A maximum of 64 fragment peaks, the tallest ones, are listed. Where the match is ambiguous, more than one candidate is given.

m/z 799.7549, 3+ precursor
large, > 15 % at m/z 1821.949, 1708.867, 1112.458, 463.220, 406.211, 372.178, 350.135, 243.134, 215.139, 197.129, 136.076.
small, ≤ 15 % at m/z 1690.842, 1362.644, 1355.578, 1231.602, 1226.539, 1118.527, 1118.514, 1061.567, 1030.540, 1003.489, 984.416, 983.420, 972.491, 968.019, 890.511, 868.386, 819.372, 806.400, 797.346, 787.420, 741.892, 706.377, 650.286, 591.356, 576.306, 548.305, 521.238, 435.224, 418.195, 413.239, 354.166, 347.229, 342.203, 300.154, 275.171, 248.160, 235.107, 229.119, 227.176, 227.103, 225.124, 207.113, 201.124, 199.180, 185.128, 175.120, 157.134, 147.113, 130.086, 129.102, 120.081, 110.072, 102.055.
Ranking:
- YADIIIPEGGQNHVAIDLMVTK (0.99)
Mods: none
Elemental formula: C107H173N27O33S
Calculated mass: 2396.2410 Da
Error: +0.8 ppm
Matched intensity: 59%
Bond coverage: 14 of 21
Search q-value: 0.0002
Organism: Bacillus subtilis
Measured neutral mass: 2396.243 Da
Fragment ions: 147.113 is y1; 248.160 is y2; 347.229 is y3; 591.356 is y5; 706.377 is y6; 890.511 is y8; 741.892 is y14²⁺; 806.400 is y15²⁺; 1708.867 is y16; 1821.949 is y17; 968.019 is y18²⁺; 235.107 is b2; 350.135 is b3; 463.220 is b4; 576.306 is b5; 972.491 is b9; 129.102 is y1-H2O; 130.086 is y1-NH3; 1690.842 is y16-H2O; 207.113 is a2; 435.224 is a4; 548.305 is a5; 157.134 is internal AI-CO; 185.128 is internal AI; 199.180 is internal II-CO; 201.124 is internal VT; 227.103 is internal PE; 227.176 is internal II; 229.119 is internal DI; 300.154 is internal ADI; 342.203 is internal DII; 413.239 is internal ADII; 102.055 is imm. E; 110.072 is imm. H; 136.076 is imm. Y

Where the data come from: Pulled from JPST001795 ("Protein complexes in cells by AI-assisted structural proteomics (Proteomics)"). Source species: Bacillus subtilis subsp. subtilis str. 168. Sample details: strain: 168. Protein digestion was performed with trypsin. Acquisition instrument: Q Exactive.